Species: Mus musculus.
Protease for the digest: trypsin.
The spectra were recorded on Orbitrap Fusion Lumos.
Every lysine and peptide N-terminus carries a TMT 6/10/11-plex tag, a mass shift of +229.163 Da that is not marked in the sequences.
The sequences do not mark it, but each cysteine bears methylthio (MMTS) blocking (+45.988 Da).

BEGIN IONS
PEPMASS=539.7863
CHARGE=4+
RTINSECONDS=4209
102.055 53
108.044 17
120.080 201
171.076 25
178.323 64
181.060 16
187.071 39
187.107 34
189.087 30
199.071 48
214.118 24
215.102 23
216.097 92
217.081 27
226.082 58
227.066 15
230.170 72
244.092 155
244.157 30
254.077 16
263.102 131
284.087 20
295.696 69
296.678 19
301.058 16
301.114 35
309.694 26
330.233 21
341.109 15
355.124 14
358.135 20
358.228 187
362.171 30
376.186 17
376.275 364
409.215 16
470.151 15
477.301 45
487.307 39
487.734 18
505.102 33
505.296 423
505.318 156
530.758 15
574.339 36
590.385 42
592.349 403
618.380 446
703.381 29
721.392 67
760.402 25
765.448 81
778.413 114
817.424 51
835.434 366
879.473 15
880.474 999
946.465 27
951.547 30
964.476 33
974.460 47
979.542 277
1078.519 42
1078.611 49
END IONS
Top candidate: QFIFDVVNEGGESEK, 99%
Theoretical neutral mass: 2155.1203 Da
Matched intensity: 93%
Protein: Ryanodine receptor 1 (Ryr1, E9PZQ0)
Residues: 4219-4233
Species: Mus musculus
Neutral mass: 2155.116 Da
Order not shown by the fragments: none
Peaks accounted for:
  376.275 y1 +K
  505.318 y2 +E
  592.349 y3 +S
  296.678 y3++
  721.392 y4 +E
  778.413 y5 +G
  835.434 y6 +G
  964.476 y7 +E
  1078.519 y8 +N
  358.228 b1 +Q
  505.296 b2 +F
  618.380 b3 +I
  765.448 b4 +F
  880.474 b5 +D
  979.542 b6 +V
  1078.611 b7 +V
  487.307 y2-H2O
  244.157 y2-H2O++
  574.339 y3-H2O
  703.381 y4-H2O
  760.402 y5-H2O
  817.424 y6-H2O
  409.215 y6-H2O++
  946.465 y7-H2O
  530.758 y8-H2O++
  330.233 a1
  477.301 a2
  590.385 a3
  951.547 a6
  187.071 internal-EG
  187.107 internal-DV-CO
  189.087 internal-ES-CO
  199.071 internal-ES-H2O
  214.118 internal-VN
  215.102 internal-DV
  216.097 internal-NE-CO
  217.081 internal-ES
  226.082 internal-NE-H2O
  244.092 internal-NE
  263.102 internal-FD
  301.114 internal-NEG
  358.135 internal-NEGG
  362.171 internal-FDV
  376.186 internal-IFD
  102.055 immonium E
  120.080 immonium F
  230.170 tag ion